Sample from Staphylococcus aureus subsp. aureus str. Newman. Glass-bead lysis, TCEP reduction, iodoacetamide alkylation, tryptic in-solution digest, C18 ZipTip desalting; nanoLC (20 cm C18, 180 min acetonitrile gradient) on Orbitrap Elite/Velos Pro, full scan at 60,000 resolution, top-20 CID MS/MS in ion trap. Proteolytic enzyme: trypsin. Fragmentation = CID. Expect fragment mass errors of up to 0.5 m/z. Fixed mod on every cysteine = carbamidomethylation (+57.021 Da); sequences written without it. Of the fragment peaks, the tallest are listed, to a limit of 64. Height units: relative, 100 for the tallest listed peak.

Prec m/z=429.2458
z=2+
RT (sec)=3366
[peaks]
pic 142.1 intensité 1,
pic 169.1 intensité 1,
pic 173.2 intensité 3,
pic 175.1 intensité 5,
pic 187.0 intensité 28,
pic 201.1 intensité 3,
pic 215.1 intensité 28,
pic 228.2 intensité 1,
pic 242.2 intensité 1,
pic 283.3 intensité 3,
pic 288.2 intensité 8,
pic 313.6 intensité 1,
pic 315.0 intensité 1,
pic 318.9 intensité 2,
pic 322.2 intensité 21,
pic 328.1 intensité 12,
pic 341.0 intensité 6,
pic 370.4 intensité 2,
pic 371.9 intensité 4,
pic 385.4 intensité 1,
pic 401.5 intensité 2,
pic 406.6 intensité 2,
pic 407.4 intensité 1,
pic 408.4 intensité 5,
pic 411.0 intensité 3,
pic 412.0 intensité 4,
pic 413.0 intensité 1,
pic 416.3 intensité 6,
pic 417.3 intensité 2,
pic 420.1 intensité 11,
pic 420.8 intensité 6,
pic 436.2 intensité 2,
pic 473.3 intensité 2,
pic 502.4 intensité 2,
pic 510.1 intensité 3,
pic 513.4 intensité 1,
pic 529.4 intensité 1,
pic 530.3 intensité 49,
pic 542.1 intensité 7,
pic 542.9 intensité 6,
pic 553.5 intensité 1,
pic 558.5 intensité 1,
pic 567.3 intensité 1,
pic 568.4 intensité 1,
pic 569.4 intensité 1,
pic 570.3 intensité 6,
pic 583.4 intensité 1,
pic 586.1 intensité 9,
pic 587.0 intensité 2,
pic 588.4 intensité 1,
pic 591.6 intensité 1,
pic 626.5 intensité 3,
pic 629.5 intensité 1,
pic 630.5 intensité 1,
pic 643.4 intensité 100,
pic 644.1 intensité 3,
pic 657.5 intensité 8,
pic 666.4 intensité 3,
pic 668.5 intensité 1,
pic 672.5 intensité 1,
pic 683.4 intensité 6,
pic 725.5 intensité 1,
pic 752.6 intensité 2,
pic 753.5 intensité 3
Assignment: DVINQLR - near certain, 99%
Modified residues: none; Chemical formula: C36H64N12O12; Calculated mass: 856.4767 Da; Precursor mass error: +0.4 ppm; Share of listed intensity explained: 71%; Cleavages seen: 6 of 6; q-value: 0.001; Source protein: Haloacid dehalogenase-like hydrolase (NWMN_2054, A0A0H3K9Q4); Position in protein: 28-34; Protein's organism: Staphylococcus aureus; Order taken from the database: none
Assignments: 175.1 y1; 187.0 a2; 215.1 b2; 288.2 y2; 322.2 y5^2; 328.1 b3; 371.9 y6^2; 416.3 y3; 417.3 y3 iso1; 420.1 precursor-18^2; 530.3 y4; 570.3 b5; 626.5 y5-17; 643.4 y5; 666.4 b6-17; 683.4 b6